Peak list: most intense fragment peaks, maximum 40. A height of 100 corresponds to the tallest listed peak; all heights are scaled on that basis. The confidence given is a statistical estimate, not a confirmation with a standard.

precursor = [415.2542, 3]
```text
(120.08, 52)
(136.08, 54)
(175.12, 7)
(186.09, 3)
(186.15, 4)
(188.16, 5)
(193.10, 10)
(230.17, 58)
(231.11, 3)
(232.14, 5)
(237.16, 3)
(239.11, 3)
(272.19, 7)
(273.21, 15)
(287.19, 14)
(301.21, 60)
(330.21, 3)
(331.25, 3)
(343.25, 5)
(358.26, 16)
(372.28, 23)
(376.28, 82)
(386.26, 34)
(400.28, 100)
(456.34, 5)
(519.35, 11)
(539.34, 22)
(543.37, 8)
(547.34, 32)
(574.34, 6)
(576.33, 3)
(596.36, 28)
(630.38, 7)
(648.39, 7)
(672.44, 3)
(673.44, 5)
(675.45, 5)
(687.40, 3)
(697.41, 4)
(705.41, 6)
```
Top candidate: (tmt)-AVFTGYK(tmt)
Confidence: secure
Modified residues: a TMT 6/10/11-plex tag on the N-terminus and a TMT 6/10/11-plex tag on K7
Calculated monoisotopic mass: 1242.7378 Da
Error: +2.4 ppm
Intensity explained: 80%
Bonds covered: 6 of 6
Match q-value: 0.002
Organism: Drosophila melanogaster
Observed mass: 1242.741 Da
Peak assignments: 376.28 -> y(1); 539.34 -> y(2); 596.36 -> y(3); 697.41 -> y(4); 301.21 -> b(1); 400.28 -> b(2); 547.34 -> b(3); 648.39 -> b(4); 705.41 -> b(5); 358.26 -> y(1)-H2O; 630.38 -> b(4)-H2O; 687.40 -> b(5)-H2O; 273.21 -> a(1); 372.28 -> a(2); 519.35 -> a(3); 120.08 -> imm(F); 136.08 -> imm(Y); 230.17 -> whole tag

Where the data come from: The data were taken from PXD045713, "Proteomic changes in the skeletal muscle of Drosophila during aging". Origin (species): Drosophila melanogaster. Recorded for this sample: run type: fraction series; strain: w1118; material: thorax (skeletal muscle), male; mixed conditions: age 1 week and 8 weeks; fraction: 12. The digesting enzyme was trypsin. Recorded with HCD fragmentation (instrument: Orbitrap Fusion).